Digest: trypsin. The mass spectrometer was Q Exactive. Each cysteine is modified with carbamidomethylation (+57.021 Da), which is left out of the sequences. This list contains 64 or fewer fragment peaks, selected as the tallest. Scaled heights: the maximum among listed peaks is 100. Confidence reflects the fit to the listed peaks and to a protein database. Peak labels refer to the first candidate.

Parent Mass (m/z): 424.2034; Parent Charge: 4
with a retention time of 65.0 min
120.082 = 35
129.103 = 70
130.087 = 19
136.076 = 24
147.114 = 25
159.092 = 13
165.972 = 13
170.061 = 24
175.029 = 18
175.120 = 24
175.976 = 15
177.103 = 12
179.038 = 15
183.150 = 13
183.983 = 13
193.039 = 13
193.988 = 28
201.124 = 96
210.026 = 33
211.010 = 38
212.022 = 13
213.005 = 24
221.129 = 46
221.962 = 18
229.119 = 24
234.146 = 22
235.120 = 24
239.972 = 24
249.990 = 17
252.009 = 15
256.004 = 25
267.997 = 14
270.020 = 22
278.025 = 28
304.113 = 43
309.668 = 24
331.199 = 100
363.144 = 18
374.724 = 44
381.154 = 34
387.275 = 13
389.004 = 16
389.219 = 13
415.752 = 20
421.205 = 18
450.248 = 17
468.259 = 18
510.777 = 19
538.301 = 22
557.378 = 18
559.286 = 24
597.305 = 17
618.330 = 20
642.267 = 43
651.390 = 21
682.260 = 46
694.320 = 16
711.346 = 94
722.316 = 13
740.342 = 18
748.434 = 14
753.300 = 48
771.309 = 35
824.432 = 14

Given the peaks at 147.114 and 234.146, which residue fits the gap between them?
Measured gap 87.032 versus residue mass 87.032: a match to serine (S).

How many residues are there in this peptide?
15 residues in total.

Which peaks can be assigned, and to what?
y1+ +K (147.114), y2+ +S (234.146), y3+ +P (331.199), y4+ +H (468.259), y5+ +E (597.305), y6+ +N (711.346), y7+ +L (824.432), y11+++ (421.205), b2+ +VE (229.119), y1-H2O+ (129.103), y1-NH3+ (130.087), y4-H2O+ (450.248), y6-NH3+ (694.320), b13-NH3++ (722.316), a2+ (201.124), NEH-H2O internal (363.144), NEH internal (381.154), F immonium (120.082)

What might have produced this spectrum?
VEGFHDNALNEHPSK, 99%

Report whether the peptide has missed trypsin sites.
The peptide contains none.

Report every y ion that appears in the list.
y1, y2, y3, y4, y5, y6, y7 and y11.